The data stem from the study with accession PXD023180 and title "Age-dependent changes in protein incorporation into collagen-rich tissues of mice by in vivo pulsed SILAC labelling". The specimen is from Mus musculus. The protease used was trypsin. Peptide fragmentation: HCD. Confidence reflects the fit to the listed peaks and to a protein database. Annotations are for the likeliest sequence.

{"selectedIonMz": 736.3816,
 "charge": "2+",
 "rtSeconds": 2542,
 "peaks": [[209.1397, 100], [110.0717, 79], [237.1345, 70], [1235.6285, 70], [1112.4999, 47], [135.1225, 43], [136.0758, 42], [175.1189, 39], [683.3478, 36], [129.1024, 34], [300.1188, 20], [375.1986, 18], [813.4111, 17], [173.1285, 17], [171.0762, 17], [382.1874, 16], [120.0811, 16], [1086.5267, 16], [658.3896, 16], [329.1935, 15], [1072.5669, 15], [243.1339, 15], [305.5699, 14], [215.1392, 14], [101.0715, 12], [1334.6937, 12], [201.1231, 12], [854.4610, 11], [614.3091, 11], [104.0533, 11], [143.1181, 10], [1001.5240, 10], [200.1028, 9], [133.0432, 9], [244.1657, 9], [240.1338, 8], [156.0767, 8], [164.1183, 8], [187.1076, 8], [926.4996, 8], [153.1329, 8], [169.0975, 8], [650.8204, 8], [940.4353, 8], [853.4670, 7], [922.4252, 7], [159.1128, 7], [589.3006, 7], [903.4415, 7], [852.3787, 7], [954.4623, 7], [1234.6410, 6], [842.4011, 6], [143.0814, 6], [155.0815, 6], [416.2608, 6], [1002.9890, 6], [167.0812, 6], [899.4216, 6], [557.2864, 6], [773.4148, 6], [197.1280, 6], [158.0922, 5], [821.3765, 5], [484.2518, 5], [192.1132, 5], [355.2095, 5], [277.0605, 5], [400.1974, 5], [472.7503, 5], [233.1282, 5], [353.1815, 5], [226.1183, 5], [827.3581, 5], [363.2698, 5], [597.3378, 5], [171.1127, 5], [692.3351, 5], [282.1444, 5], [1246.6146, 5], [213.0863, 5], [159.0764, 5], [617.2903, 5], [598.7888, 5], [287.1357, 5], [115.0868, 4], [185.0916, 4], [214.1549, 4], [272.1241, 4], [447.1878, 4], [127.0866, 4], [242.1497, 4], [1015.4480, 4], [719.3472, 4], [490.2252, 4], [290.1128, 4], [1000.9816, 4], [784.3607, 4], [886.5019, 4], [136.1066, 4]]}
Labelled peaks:
m/z 175.1189: y1
m/z 416.2608: y3
m/z 658.3896: y5
m/z 773.4148: y6
m/z 886.5019: y7
m/z 1072.5669: y9
m/z 1235.6285: y10
m/z 1334.6937: y11
m/z 237.1345: b2
m/z 400.1974: b3
m/z 158.0922: y1-NH3
m/z 382.1874: b3-H2O
m/z 209.1397: a2
m/z 101.0715: Q immonium
m/z 110.0717: H immonium
m/z 136.0758: Y immonium
Candidates:
- HVYGELDLQ[Deamidated]IQR (0.55)
- HVYGELDLQIQ[Deamidated]R (0.40)
Too few site-determining ions to place the modification firmly.
Organism: Mus musculus | Neutral mass: 1470.749 Da